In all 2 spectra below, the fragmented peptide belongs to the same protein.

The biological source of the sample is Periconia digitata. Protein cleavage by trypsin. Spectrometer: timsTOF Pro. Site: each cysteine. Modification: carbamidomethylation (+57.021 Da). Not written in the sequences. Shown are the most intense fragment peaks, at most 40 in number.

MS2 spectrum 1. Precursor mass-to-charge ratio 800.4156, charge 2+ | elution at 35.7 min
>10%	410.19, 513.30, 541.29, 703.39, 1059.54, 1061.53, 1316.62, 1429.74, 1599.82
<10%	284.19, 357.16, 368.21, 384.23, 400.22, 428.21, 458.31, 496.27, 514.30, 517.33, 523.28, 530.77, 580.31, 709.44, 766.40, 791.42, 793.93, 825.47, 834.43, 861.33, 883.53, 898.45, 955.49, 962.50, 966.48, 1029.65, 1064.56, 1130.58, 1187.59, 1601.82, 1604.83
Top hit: GLLEGAPQMGMGGLIR
Certainty: high
Explained peaks:
y10 1059.54
prec 1599.82
b6 541.29
y7 703.39
y14 1429.74
y13 1316.62
a6 513.30
y12 1187.59
y8 834.43
b8 766.40
y11 1130.58
prec-H2O 2+ 791.42
y9 962.50
b6-H2O 523.28
y4 458.31
b3 284.19

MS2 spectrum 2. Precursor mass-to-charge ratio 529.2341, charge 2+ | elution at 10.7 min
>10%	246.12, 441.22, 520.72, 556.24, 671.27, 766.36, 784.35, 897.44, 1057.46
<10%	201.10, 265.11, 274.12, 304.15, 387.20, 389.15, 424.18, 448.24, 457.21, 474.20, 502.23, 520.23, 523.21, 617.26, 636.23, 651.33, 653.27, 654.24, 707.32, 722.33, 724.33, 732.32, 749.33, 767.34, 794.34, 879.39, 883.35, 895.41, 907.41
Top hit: CLIDDHER
Certainty: high
Explained peaks:
y6 784.35
y5 671.27
prec 1057.46
y4 556.24
y7 897.44
a2 246.12
prec-NH3 2+ 520.72
y3 441.22
y5-NH3 654.24
b2 274.12
prec-H2O 2+ 520.23
y6-NH3 767.34
b3 387.20
b7 883.35
y3-NH3 424.18
y2 304.15
b4 502.23
y5-H2O 653.27
b5 617.26

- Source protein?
  K Homology domain-containing protein (PDIGIT_LOCUS6228, A0A9W4UE15).

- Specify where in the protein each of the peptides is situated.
  GLLEGAPQMGMGGLIR (244-259), CLIDDHER (331-338).

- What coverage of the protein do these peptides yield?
  Of the 501 residues in the protein, the peptides cover 24, or 5%.